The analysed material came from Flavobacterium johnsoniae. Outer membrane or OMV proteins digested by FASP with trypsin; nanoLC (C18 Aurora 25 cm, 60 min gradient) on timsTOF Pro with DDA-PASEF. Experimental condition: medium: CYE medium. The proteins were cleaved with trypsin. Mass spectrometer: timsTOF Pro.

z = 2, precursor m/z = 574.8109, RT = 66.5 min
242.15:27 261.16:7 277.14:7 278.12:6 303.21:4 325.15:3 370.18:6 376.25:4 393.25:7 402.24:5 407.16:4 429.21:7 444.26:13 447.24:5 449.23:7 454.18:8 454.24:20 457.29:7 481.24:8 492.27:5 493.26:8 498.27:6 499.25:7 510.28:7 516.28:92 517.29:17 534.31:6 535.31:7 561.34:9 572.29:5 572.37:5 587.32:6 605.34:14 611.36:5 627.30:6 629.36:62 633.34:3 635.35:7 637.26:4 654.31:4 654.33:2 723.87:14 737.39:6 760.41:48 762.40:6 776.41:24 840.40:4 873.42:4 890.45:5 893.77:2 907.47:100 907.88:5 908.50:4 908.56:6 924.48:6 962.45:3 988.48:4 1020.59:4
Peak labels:
mz,ion
261.16,y2 +NK
516.28,y5 +PTG
629.36,y6 +L
760.41,y7 +M
907.47,y8 +F
454.24,y8^2
242.15,b3 +AGI
633.34,b6 +FML
498.27,y5-H2O
499.25,y5-NH3
611.36,y6-H2O
890.45,y8-NH3
605.34,a6
Proposed sequence: AGIFMLPTGNK
Posterior probability: 99%
Mods: none | Elemental formula: C52H85N13O14S | Calculated mass: 1147.6060 Da | Error: +1.1 ppm | Intensity explained: 58% | Organism: Flavobacterium johnsoniae